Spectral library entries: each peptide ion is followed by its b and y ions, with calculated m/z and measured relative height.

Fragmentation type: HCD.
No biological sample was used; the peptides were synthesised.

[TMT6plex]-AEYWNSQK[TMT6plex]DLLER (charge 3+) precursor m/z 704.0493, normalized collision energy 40
1331.748: 4.0 "y9" | 1217.705: 3.0 "y8" | 1108.526: 5.0 "b7"
1002.615: 3.0 "y6" | 980.468: 5.0 "b6" | 968.514: 7.0 "b12^2"
905.470: 4.0 "y12^2" | 903.993: 4.0 "b11^2" | 893.435: 11.0 "b5"
847.451: 7.0 "b10^2" | 840.949: 9.0 "y11^2" | 790.909: 49.0 "b9^2"
779.393: 18.0 "b4" | 759.417: 8.0 "y10^2" | 733.396: 5.0 "b8^2"
666.378: 4.0 "y9^2" | 645.357: 13.0 "y5" | 609.356: 6.0 "y8^2"
593.313: 56.0 "b3" | 565.840: 3.0 "y7^2" | 530.330: 93.0 "y4"
501.811: 2.0 "y6^2" | 430.250: 73.0 "b2" | 417.246: 11.0 "y3"
304.162: 11.0 "y2" | 301.207: 32.0 "b1" | 175.119: 100.0 "y1"

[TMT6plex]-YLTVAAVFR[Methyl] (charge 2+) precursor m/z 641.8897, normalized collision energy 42
1094.645: 1.0 "b8" | 947.576: 12.0 "b7" | 890.546: 29.0 "y8"
848.508: 67.0 "b6" | 777.462: 100.0 "y7" | 706.434: 49.0 "b4"
676.414: 13.0 "y6" | 607.365: 46.0 "b3" | 577.346: 17.0 "y5"
506.309: 38.0 "y4" | 435.271: 4.0 "y3" | 393.234: 64.0 "b1"
336.203: 8.0 "y2" | 189.135: 93.0 "y1"

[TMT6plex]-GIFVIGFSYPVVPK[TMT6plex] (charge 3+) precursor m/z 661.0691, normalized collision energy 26
1213.682: 26.0 "b9" | 1050.619: 23.0 "b8" | 1018.613: 2.0 "y7"
963.586: 8.0 "b7" | 931.581: 4.0 "y6" | 816.518: 21.0 "b6"
768.518: 80.0 "y5" | 759.497: 22.0 "b5" | 671.465: 8.0 "y4"
646.413: 19.0 "b4" | 572.397: 17.0 "y3" | 547.344: 2.0 "b3"
473.328: 100.0 "y2" | 466.294: 7.0 "y6^2" | 384.763: 48.0 "y5^2"
376.276: 13.0 "y1" | 286.702: 4.0 "y3^2" | 237.168: 6.0 "y2^2"

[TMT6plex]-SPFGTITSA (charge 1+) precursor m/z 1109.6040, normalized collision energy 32
1020.556: 20.0 "b8" | 933.524: 38.0 "b7" | 832.477: 60.0 "b6"
793.409: 46.0 "y8" | 719.393: 100.0 "b5" | 618.345: 33.0 "b4"
561.323: 36.0 "b3" | 414.255: 3.0 "b2" | 317.202: 88.0 "b1"
278.135: 4.0 "y3"

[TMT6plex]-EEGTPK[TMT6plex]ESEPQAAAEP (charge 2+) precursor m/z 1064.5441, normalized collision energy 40
1445.752: 11.0 "b9" | 1316.710: 5.0 "b8" | 1229.678: 10.0 "b7"
1100.635: 6.0 "b6" | 942.491: 3.0 "b14^2" | 906.973: 11.0 "b13^2"
871.454: 38.0 "b12^2" | 835.935: 78.0 "b11^2" | 771.906: 28.0 "b10^2"
743.377: 2.0 "b5" | 723.380: 100.0 "b9^2" | 683.336: 2.0 "y7"
658.859: 27.0 "b8^2" | 646.325: 68.0 "b4" | 545.277: 35.0 "b3"
488.255: 55.0 "b2" | 359.213: 63.0 "b1" | 316.150: 2.0 "y3"

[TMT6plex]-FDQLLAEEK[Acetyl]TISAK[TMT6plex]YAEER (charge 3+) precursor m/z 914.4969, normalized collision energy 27
1284.186: 29.0 "b18^2" | 1219.665: 67.0 "b17^2" | 1175.615: 22.0 "b8"
1125.613: 61.0 "y17^2" | 1046.572: 27.0 "b7" | 1005.041: 27.0 "y15^2"
948.499: 24.0 "y14^2" | 917.529: 23.0 "b6" | 848.459: 21.0 "y12^2"
846.492: 20.0 "b5" | 783.938: 38.0 "y11^2" | 733.408: 22.0 "b4"
723.888: 14.0 "b10^2" | 667.305: 21.0 "y5" | 648.361: 12.0 "y9^2"
620.324: 14.0 "b3" | 591.819: 29.0 "y8^2" | 492.266: 100.0 "b2"
377.239: 22.0 "b1" | 304.162: 84.0 "y2" | 175.119: 64.0 "y1"

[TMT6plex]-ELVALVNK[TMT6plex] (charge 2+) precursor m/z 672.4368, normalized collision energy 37
985.661: 25.0 "y7" | 968.598: 10.0 "b7" | 872.577: 35.0 "y6"
854.555: 33.0 "b6" | 773.508: 69.0 "y5" | 755.486: 69.0 "b5"
702.471: 41.0 "y4" | 642.402: 100.0 "b4" | 589.387: 52.0 "y3"
571.365: 88.0 "b3" | 490.319: 63.0 "y2" | 472.297: 91.0 "b2"
376.276: 30.0 "y1" | 359.213: 91.0 "b1"

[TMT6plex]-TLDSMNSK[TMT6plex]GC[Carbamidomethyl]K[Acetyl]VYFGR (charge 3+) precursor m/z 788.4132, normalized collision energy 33
1095.060: 19.0 "b15^2" | 1066.550: 4.0 "b14^2" | 1028.498: 15.0 "y8"
1017.011: 13.0 "y15^2" | 993.015: 14.0 "b13^2" | 978.476: 2.0 "b7"
971.477: 3.0 "y7" | 960.469: 10.0 "y14^2" | 911.484: 29.0 "b12^2"
902.955: 71.0 "y13^2" | 891.444: 6.0 "b6" | 861.950: 31.0 "b11^2"
859.439: 6.0 "y12^2" | 811.446: 6.0 "y6" | 793.919: 10.0 "y11^2"
777.401: 19.0 "b5" | 776.897: 15.0 "b10^2" | 736.898: 14.0 "y10^2"
696.881: 11.0 "b9^2" | 693.382: 10.0 "y9^2" | 668.371: 28.0 "b8^2"
646.361: 11.0 "b4" | 641.341: 9.0 "y5" | 559.329: 100.0 "b3"
542.272: 22.0 "y4" | 444.302: 15.0 "b2" | 379.209: 14.0 "y3"
331.218: 40.0 "b1" | 232.140: 15.0 "y2" | 175.119: 40.0 "y1"

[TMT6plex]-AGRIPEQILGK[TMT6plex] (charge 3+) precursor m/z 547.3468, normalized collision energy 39
1264.757: 1.2 "b10" | 1207.736: 2.4 "b9" | 1126.703: 2.4 "y8"
1094.652: 3.6 "b8" | 1013.619: 10.7 "y7" | 981.568: 6.0 "b7"
916.567: 3.6 "y6" | 853.509: 6.0 "b6" | 787.524: 11.9 "y5"
670.417: 8.3 "y10^2" | 659.465: 27.4 "y4" | 632.882: 7.1 "b10^2"
627.414: 2.4 "b4" | 604.372: 20.2 "b9^2" | 547.830: 31.0 "b8^2"
546.381: 100.0 "y3" | 514.330: 8.3 "b3" | 507.313: 3.6 "y7^2"
491.288: 51.2 "b7^2" | 433.297: 100.0 "y2" | 427.258: 46.4 "b6^2"
376.276: 16.7 "y1" | 362.737: 3.6 "b5^2" | 358.229: 2.4 "b2"
314.211: 4.8 "b4^2" | 301.207: 7.1 "b1" | 273.694: 3.6 "y3^2"
257.669: 47.6 "b3^2"

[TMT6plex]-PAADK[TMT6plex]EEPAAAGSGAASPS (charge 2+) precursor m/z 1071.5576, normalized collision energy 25
1509.831: 1.0 "b11" | 1438.794: 2.0 "b10" | 1367.757: 2.0 "b9"
1199.667: 5.0 "b7" | 1019.036: 2.0 "b18^2" | 970.510: 100.0 "b17^2"
943.448: 7.0 "y12" | 926.994: 41.0 "b16^2" | 891.475: 18.0 "b15^2"
855.957: 4.0 "b14^2" | 827.446: 4.0 "b13^2" | 783.930: 1.0 "b12^2"
775.358: 1.0 "y10" | 755.419: 5.0 "b11^2" | 719.901: 3.0 "b10^2"
704.321: 4.0 "y9" | 684.382: 1.0 "b9^2" | 633.284: 4.0 "y8"
584.324: 10.0 "b4" | 469.297: 1.0 "b3" | 290.135: 2.0 "y3"
203.103: 7.0 "y2"

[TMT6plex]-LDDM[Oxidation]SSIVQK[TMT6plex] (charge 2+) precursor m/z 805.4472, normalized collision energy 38
1267.640: 2.0 "y9" | 1234.619: 3.0 "b9" | 1152.613: 2.0 "y8"
1106.560: 4.0 "b8" | 1037.586: 3.0 "y7" | 1007.492: 5.0 "b7"
894.408: 6.0 "b6" | 890.551: 18.0 "y6" | 807.376: 2.0 "b5"
803.519: 30.0 "y5" | 720.344: 3.0 "b4" | 716.487: 16.0 "y4"
603.403: 51.0 "y3" | 573.308: 100.0 "b3" | 504.334: 60.0 "y2"
458.281: 60.0 "b2" | 376.276: 66.0 "y1" | 343.254: 33.0 "b1"

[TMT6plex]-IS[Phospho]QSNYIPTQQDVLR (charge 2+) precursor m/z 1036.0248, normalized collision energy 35
1561.797: 7.0 "y13" | 1433.738: 11.0 "y12" | 1346.706: 9.0 "y11"
1232.663: 10.0 "y10" | 1115.534: 10.0 "b7" | 1069.600: 17.0 "y9"
1002.450: 8.0 "b6" | 956.516: 100.0 "y8" | 859.463: 6.0 "y7"
839.386: 4.0 "b5" | 758.416: 5.0 "y6" | 630.357: 8.0 "y5"
510.253: 4.0 "b2" | 502.298: 7.0 "y4" | 387.271: 63.0 "y3"
343.254: 54.0 "b1" | 288.203: 8.0 "y2" | 175.119: 53.0 "y1"